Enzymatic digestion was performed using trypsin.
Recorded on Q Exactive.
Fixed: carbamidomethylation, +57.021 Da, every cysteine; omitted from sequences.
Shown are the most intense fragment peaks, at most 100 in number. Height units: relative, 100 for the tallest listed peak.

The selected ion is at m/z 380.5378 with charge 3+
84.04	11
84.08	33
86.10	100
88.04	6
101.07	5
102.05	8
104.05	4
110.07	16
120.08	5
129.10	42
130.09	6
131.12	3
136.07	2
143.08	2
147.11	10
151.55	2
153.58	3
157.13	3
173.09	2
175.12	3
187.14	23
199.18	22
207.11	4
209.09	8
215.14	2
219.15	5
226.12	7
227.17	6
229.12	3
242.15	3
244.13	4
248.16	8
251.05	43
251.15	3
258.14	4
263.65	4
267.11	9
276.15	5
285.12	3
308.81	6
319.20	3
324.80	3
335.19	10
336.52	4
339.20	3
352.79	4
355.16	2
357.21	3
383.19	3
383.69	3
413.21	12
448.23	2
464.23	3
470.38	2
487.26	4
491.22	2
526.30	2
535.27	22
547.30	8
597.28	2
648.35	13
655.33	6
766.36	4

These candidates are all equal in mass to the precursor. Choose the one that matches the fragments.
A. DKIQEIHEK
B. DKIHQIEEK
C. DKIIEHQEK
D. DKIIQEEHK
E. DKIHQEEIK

Answer: A
The matched b and y ions number 9 for A, 4 for B, 4 for C, 5 for D and 3 for E.

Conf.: 99%
Ion assignments: 84.04 = Imm-E-H2O, 84.08 = Imm-K-NH3, 86.10 = Imm-L/I, 88.04 = a1, 101.07 = Imm-Q, 102.05 = Imm-E, 110.07 = Imm-H, 129.10 = y1-H2O, 130.09 = y1-NH3, 147.11 = y1, 207.11 = y3^2, 226.12 = b2-H2O, 244.13 = b2, 258.14 = y2-H2O, 263.65 = y4^2, 276.15 = y2, 339.20 = b3-H2O, 357.21 = b3, 383.19 = y6-H2O^2, 383.69 = y6-NH3^2, 413.21 = y3, 526.30 = y4, 597.28 = b5-NH3, 655.33 = y5, 766.36 = y6-NH3
Apparently also in the isolation window: ILAESTK (2+, m/z 381.22): 227.17 = b2, 248.16 = y2, 335.19 = y3, 464.23 = y4, 535.27 = y5, 648.35 = y6